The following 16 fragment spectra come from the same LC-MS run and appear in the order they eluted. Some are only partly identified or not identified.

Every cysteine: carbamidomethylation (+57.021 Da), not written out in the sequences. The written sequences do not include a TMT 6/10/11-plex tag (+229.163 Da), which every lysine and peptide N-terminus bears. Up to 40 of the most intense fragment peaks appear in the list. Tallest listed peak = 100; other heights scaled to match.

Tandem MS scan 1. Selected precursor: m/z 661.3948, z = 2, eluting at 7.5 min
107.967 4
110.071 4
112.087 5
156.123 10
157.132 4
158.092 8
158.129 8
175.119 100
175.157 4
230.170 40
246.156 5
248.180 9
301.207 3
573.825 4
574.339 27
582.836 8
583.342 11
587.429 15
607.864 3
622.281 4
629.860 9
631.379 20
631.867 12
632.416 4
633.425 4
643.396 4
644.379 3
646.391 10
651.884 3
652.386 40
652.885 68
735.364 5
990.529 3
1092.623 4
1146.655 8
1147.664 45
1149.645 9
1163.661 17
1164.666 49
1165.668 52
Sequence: KISSASDR
Conf.: 30%
Identified fragments: 112.087 [imm R-NH3], 158.092 [y1-NH3], 175.119 [y1], 230.170 [cleaved tag], 574.339 [b7++], 587.429 [b1], 622.281 [y6], 652.386 [precursor-H2O++], 652.885 [precursor-NH3++], 735.364 [y7], 1147.664 [b7]

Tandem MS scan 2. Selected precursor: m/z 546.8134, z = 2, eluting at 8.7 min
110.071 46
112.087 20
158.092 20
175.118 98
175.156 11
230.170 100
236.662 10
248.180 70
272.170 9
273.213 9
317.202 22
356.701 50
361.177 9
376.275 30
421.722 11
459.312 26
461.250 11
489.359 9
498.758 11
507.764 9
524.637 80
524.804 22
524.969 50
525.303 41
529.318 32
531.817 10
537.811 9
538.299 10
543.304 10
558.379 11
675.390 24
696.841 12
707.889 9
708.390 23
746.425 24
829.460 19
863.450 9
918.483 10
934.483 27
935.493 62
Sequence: none found

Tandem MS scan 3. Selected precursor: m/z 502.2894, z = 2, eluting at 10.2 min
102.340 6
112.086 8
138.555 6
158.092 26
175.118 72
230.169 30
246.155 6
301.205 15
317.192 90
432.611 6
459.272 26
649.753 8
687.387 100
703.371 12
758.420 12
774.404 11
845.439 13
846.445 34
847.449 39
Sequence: AASLDAAR
Conf.: 80%
Identified fragments: 112.086 [imm R-NH3], 158.092 [y1-NH3], 175.118 [y1], 230.169 [cleaved tag], 246.155 [y2], 301.205 [b1], 317.192 [y3], 459.272 [b3], 687.387 [b5], 703.371 [y7], 758.420 [b6]

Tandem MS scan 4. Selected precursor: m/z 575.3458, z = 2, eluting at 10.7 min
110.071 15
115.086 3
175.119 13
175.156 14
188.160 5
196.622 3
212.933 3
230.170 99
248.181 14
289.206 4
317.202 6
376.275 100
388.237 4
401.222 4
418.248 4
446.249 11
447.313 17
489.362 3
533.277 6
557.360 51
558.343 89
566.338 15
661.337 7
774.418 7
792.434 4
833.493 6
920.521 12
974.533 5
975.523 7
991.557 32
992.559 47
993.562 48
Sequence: SSEAGLK
Conf.: 60%
Identified fragments: 230.170 [cleaved tag], 289.206 [a1], 317.202 [b1], 376.275 [y1], 489.362 [y2], 533.277 [b3], 566.338 [precursor-H2O++], 661.337 [b5], 774.418 [b6], 833.493 [y6]

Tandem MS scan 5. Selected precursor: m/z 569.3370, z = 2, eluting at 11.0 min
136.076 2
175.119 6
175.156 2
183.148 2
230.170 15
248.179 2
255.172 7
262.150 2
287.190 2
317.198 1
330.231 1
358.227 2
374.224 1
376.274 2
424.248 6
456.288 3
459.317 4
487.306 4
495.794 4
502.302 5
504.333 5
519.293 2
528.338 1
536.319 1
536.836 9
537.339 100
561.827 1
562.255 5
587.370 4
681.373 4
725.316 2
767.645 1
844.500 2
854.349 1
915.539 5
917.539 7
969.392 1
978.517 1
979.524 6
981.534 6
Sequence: SGLM[+15.9949]AGK
Conf.: 65%
Identified fragments: 230.170 [cleaved tag], 317.198 [b1], 374.224 [b2], 376.274 [y1], 459.317 [a3], 487.306 [b3], 504.333 [y3], 537.339 [precursor-CH4SO++], 587.370 [y4-CH4SO]

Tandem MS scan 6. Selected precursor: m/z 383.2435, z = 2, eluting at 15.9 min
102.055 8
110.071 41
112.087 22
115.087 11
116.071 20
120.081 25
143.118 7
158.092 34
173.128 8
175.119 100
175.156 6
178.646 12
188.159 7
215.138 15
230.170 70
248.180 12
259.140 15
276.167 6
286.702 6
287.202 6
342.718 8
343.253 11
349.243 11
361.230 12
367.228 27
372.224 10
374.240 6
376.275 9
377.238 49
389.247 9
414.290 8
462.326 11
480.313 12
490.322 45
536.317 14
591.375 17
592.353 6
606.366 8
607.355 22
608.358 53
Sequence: none found

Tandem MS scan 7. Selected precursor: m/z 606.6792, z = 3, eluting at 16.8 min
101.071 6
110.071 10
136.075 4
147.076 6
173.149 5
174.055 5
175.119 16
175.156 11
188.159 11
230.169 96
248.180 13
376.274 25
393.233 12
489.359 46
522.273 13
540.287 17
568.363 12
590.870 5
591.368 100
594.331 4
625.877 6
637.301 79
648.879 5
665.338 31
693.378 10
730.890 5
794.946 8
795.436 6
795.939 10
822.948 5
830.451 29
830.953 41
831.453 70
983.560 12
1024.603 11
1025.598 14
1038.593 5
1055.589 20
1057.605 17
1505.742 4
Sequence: not identified

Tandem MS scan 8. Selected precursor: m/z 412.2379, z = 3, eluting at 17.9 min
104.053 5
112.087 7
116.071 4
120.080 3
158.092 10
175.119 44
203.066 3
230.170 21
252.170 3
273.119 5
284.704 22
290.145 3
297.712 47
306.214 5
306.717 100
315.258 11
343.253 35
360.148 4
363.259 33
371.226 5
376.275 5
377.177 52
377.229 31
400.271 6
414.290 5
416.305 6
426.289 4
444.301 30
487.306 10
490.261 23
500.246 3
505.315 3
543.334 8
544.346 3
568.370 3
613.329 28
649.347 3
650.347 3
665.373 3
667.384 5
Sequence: unknown

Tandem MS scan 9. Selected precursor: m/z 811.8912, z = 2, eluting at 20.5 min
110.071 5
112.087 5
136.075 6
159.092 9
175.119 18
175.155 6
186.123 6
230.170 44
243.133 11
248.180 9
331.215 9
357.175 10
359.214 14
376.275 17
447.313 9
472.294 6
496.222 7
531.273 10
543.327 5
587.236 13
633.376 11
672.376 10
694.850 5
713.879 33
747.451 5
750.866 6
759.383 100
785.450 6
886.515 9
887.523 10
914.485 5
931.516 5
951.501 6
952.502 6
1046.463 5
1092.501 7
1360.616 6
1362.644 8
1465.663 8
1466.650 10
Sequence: WDASEAGTGTWGR
Conf.: 60%
Identified fragments: 112.087 [imm R-NH3], 159.092 [imm W], 175.119 [y1], 230.170 [cleaved tag], 531.273 [b2], 1092.501 [y11]

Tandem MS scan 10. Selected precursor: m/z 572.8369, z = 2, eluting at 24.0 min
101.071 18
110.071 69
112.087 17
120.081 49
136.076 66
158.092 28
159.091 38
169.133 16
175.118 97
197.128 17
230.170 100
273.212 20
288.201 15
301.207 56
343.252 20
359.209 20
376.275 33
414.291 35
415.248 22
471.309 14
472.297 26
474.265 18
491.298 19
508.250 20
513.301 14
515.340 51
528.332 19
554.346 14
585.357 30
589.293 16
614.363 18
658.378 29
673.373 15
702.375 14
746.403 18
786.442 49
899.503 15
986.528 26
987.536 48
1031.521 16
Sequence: ELWQLAR
Conf.: 75%
Identified fragments: 101.071 [imm Q], 112.087 [imm R-NH3], 158.092 [y1-NH3], 159.091 [imm W], 175.118 [y1], 230.170 [cleaved tag], 359.209 [b1], 472.297 [b2], 658.378 [b3], 673.373 [y5], 786.442 [b4], 899.503 [b5]

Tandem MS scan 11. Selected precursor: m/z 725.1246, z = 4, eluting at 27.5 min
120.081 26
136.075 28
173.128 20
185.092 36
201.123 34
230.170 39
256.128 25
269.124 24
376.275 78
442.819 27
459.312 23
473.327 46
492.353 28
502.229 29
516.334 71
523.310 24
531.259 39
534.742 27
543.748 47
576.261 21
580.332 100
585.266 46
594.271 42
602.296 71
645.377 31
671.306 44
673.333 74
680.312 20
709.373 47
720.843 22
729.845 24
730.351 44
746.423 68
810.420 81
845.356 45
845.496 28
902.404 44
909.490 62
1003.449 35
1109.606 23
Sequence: no reliable match

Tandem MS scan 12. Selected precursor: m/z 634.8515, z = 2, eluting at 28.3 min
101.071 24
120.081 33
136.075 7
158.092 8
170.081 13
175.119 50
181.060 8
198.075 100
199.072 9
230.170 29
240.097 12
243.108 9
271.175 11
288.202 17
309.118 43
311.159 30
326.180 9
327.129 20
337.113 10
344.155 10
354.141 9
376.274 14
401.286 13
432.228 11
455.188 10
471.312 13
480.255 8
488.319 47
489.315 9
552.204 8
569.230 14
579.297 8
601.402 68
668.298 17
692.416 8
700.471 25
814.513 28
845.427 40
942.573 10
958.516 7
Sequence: none found

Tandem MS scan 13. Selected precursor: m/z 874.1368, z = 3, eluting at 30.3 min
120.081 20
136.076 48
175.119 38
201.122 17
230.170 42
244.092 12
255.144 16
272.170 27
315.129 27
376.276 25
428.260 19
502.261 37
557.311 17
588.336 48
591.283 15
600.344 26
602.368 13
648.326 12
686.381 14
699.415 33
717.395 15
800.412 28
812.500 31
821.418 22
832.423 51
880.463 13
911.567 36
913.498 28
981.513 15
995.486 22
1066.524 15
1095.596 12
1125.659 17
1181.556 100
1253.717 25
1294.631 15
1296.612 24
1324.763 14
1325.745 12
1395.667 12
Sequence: no reliable match

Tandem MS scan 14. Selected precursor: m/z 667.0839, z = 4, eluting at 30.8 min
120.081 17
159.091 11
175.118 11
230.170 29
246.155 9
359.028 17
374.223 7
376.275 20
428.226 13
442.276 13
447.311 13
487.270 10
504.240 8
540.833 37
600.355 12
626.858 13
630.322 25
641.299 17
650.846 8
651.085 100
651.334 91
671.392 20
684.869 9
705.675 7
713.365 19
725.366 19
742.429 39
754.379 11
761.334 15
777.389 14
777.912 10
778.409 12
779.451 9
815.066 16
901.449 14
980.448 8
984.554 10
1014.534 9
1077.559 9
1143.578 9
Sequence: no peptide assigned

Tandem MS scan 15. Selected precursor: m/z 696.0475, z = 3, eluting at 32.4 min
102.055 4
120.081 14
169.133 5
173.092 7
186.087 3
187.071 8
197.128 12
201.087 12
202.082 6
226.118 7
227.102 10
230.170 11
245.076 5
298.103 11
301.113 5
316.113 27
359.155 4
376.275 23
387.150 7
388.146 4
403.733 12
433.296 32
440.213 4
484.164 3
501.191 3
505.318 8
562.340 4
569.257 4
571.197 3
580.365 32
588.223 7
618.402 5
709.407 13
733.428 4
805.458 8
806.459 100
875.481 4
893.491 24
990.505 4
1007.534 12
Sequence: unassigned

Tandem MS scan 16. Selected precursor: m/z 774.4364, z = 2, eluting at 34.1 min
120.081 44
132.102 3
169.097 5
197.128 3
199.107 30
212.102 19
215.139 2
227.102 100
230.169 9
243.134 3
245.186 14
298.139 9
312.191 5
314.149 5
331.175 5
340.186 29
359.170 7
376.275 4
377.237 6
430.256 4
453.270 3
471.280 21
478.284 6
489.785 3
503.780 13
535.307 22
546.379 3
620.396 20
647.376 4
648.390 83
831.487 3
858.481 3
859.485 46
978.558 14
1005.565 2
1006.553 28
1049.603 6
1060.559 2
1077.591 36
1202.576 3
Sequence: no confident match

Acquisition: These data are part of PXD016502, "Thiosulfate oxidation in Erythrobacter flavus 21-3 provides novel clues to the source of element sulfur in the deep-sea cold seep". The sample was sourced from Qipengyuania flava. Sample conditions: strain: 21-3; genome: CP032228; material: cells; genotype: wild type; medium: 2216E marine broth in artificial seawater. Proteins were proteolysed with trypsin. Peptides were fragmented with HCD and the spectra were recorded on Q Exactive Plus.